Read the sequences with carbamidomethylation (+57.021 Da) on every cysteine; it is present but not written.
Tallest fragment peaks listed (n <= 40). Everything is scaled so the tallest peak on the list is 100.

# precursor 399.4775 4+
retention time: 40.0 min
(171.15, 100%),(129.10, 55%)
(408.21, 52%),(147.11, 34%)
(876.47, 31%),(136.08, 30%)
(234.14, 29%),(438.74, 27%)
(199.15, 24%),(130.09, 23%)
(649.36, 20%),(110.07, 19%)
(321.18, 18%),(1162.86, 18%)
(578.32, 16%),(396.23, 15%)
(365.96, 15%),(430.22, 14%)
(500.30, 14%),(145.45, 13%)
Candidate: VVPIKHSANAGLSSSK (confidence 90%)
Precursor mass error: -1.9 ppm; Explained intensity: 71%; Precursor neutral mass: 1593.881 Da; Order not fixed by the main ion series: P3-N9, G11-L12
Interpreted peaks: a2+ at 171.15 | y1-H2O+ at 129.10 | y4+ at 408.21 | y1+ at 147.11 | y2+ at 234.14 | b2+ at 199.15 | y1-NH3+ at 130.09 | y7+ at 649.36 | imm. H at 110.07 | y3+ at 321.18 | y6+ at 578.32 | b10-H2O++ at 500.30

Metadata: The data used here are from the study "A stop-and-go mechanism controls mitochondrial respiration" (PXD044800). Organism(s): Saccharomyces cerevisiae. Sample conditions: material: mitochondria. The proteins were cleaved with trypsin. Acquisition instrument: Orbitrap Exploris 480.